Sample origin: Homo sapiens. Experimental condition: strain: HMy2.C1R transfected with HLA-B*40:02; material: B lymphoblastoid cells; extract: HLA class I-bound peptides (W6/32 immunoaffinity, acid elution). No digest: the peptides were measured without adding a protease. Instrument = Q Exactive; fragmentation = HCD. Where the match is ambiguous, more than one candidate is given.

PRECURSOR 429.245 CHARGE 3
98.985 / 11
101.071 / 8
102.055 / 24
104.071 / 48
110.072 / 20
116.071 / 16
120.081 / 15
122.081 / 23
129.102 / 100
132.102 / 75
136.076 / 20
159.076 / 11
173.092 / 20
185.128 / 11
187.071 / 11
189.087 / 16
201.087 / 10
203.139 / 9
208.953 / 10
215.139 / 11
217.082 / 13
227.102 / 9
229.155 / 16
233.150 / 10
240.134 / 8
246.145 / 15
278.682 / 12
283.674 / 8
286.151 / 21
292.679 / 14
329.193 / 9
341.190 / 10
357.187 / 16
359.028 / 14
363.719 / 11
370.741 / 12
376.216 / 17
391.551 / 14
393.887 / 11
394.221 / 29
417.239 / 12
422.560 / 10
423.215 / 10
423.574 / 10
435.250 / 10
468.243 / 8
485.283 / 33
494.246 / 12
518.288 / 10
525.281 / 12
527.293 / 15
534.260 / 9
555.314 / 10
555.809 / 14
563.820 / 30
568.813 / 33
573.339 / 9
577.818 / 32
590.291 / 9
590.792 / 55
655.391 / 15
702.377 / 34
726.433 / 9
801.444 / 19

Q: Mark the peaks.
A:
| m/z | ion |
|---|---|
| 102.055 | imm(E) |
| 132.102 | y1 |
| 215.139 | y2-H2O |
| 233.150 | y2 |
| 283.674 | b5-H2O++ |
| 286.151 | b2 |
| 292.679 | b5++ |
| 329.193 | a3 |
| 357.187 | b3 |
| 423.574 | precursor-NH3+++ |
| 435.250 | b7++ |
| 485.283 | b4 |
| 518.288 | b9-H2O++ |
| 527.293 | b9++ |
| 568.813 | b10-H2O++ |
| 573.339 | y5 |
| 577.818 | b10++ |
| 702.377 | y6 |
| 801.444 | y7 |

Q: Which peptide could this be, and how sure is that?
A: REAKVERPSTL (99%)

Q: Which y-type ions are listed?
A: y1, y2, y5, y6 and y7.

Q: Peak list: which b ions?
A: b2, b3, b4, b5, b7, b9 and b10.

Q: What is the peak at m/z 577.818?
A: m/z 577.818 is b10++: the first 10 residues (REAKVERPST), charge 2+.